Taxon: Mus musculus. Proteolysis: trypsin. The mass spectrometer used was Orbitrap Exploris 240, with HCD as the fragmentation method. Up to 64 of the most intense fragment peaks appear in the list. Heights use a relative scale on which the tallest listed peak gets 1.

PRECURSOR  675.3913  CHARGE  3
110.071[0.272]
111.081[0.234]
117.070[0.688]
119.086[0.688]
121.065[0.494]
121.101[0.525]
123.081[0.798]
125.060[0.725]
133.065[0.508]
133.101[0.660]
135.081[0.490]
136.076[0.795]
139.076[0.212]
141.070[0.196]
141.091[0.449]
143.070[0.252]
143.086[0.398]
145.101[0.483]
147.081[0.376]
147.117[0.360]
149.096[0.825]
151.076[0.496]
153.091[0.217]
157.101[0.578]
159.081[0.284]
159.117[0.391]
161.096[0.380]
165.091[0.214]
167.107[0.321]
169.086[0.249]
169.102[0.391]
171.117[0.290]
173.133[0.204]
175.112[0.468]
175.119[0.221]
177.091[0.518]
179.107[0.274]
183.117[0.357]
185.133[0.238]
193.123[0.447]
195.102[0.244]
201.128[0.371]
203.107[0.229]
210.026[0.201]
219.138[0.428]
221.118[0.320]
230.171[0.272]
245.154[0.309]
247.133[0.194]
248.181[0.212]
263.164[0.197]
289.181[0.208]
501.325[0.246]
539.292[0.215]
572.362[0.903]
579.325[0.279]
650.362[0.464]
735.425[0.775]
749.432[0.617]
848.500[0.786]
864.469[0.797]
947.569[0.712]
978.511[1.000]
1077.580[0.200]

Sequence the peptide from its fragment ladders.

Precursor: m/z 675.3913; charge: 3+; neutral mass: 2023.152 Da.

The y ladder begins at 19.018 (water plus a proton) and is read from the C-terminus:
y1 175.119: +156.101 = R
y ion 579.325: +404.206 = residues not identified by this step
y ion 650.362: +71.037 = A
y ion 749.432: +99.070 = V
y ion 848.500: +99.068 = V
y ion 947.569: +99.069 = V
Whole peptide (MH+) minus the last y ion: 1076.59 = residues not identified by this step

The b series goes from the N-terminus, and its starting value is a proton (1.007):
b ion 501.325: +500.318 = residues not identified by this step
b ion 572.362: +71.037 = A
b ion 735.425: +163.063 = Y
b ion 864.469: +129.044 = E
b ion 978.511: +114.042 = N
b ion 1077.580: +99.069 = V

Partial sequence: (500.318 Da)AYENVVVVA(404.206 Da)R.

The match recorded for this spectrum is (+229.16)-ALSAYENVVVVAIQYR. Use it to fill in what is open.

500.318: (+229.16)-ALS, 500.316 by calculation
404.206: IQY, 404.206 by calculation
The peptide's calculated mass is 2023.131 Da.

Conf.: secure
Marked peaks: 978.511 b7, 572.362 b4, 864.469 b6, 136.076 Imm-Y, 848.500 y7, 735.425 b5, 947.569 y8, 749.432 y6, 650.362 y5, 579.325 y4, 230.171 tag ion, 501.325 b3, 175.119 y1, 1077.580 b8